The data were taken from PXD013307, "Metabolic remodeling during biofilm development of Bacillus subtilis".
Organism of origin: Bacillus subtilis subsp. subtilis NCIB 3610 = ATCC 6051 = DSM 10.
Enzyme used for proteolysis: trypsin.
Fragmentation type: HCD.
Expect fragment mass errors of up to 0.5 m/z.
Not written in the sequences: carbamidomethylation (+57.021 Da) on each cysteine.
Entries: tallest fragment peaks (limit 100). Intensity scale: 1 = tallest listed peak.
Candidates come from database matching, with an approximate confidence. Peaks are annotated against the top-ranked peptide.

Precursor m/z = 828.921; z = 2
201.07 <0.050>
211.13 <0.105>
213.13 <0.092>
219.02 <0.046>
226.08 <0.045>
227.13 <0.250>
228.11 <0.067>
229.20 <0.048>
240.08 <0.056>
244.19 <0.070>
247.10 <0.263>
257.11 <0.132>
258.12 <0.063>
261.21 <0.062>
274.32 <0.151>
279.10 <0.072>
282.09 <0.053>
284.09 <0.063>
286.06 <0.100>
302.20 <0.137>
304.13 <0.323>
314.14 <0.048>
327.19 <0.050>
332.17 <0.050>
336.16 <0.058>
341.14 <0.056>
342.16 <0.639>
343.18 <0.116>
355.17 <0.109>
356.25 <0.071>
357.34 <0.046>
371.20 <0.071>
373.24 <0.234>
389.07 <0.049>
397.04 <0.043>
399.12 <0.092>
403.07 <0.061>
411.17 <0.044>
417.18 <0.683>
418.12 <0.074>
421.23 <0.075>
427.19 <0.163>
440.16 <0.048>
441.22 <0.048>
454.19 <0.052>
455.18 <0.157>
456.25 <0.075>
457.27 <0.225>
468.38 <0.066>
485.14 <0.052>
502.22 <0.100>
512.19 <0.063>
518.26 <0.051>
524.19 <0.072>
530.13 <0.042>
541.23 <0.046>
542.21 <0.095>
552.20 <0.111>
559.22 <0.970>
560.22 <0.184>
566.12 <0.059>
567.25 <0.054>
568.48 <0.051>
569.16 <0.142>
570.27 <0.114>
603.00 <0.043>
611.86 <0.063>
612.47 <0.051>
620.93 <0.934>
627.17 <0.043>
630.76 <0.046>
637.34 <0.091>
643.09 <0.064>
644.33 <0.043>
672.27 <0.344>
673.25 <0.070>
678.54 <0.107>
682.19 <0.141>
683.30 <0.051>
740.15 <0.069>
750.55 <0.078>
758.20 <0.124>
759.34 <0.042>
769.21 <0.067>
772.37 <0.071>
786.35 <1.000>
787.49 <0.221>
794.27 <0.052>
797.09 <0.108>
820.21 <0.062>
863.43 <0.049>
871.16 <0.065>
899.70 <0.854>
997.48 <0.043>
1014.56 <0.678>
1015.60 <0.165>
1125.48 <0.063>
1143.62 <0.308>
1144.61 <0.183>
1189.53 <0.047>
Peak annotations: 274.32 = y2, 373.24 = y3, 502.22 = y4, 559.22 = y5, 672.27 = y6, 786.35 = y7, 899.70 = y8, 1014.56 = y9, 1143.62 = y10, 620.93 = y11(2+), 678.54 = y12(2+), 302.20 = b3, 417.18 = b4, 758.20 = b7, 257.11 = y2-NH3, 355.17 = y3-H2O, 542.21 = y5-NH3, 284.09 = b3-H2O, 399.12 = b4-H2O, 418.12 = b4 M+1, 560.22 = y5 M+1, 673.25 = y6 M+1, 759.34 = b7 M+1, 787.49 = y7 M+1, 1015.60 = y9 M+1, 1144.61 = y10 M+1
Top candidate: LGMDPEDINIGEVVR (99%)
PTMs: none; Monoisotopic mass: 1655.8189 Da; Bonds covered: 11 of 14; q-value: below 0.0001; Protein: HTH-type transcriptional regulator NsrR (nsrR, O07573); Order not fixed by the main ion series: L1-M3, V14-R15